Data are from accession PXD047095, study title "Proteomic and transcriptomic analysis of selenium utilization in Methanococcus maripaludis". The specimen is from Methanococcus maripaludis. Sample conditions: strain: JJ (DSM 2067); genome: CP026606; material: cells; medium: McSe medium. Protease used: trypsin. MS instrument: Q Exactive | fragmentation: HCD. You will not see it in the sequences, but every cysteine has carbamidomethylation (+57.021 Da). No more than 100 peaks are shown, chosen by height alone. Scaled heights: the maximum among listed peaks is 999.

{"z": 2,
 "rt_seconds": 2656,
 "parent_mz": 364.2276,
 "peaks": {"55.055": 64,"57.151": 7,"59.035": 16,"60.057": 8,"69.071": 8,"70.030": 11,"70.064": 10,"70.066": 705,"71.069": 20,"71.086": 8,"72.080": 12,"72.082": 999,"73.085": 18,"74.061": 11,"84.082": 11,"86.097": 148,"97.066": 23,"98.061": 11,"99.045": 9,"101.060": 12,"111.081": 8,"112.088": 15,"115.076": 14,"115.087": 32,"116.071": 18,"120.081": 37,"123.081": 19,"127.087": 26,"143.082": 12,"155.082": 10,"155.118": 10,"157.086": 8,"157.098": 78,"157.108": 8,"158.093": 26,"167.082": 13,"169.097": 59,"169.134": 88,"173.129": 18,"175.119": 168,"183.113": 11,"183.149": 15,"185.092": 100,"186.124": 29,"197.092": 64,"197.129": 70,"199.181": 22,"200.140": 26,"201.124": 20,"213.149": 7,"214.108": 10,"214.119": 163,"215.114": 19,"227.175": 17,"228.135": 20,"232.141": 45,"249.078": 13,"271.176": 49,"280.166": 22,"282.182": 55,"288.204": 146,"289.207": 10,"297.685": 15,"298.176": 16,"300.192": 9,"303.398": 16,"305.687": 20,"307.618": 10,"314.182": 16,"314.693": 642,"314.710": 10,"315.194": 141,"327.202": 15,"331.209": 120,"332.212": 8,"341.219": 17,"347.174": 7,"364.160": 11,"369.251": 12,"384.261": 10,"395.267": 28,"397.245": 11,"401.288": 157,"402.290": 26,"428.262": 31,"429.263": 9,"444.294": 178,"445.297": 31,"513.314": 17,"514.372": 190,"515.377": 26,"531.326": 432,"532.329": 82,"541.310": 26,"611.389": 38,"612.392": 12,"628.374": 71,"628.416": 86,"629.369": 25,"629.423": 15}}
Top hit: VPSLVGR - 0.99
Formula: C32H58N10O9 | Precursor error: +2.5 ppm | Intensity explained: 71% | Cleavages seen: 6 of 6 | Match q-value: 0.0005 | Measured neutral mass: 726.441 Da | Stretches of unproven order: none
Fragment ions: 70.066 imm(P), 71.069 imm(P) M+1, 72.082 imm(V), 73.085 imm(V) M+1, 86.097 imm(L/I), 112.088 imm(R-NH3), 157.098 VG internal, 157.108 y1-H2O, 158.093 y1-NH3, 167.082 PS-H2O internal, 169.134 a2, 173.129 SL-CO internal, 175.119 y1, 183.113 SL-H2O internal, 185.092 PS internal, 197.129 b2, 201.124 SL internal, 215.114 y2-NH3, 232.141 y2, 280.166 PSL-H2O internal, 282.182 SLV-H2O internal, 298.176 PSL internal, 300.192 SLV internal, 305.687 y6-H2O²⁺, 314.182 y3-NH3, 314.693 y6²⁺, 315.194 y6²⁺ M+1, 331.209 y3, 332.212 y3 M+1, 369.251 a4, 397.245 b4, 444.294 y4, 445.297 y4 M+1, 513.314 y5-H2O, 531.326 y5, 532.329 y5 M+1, 628.374 y6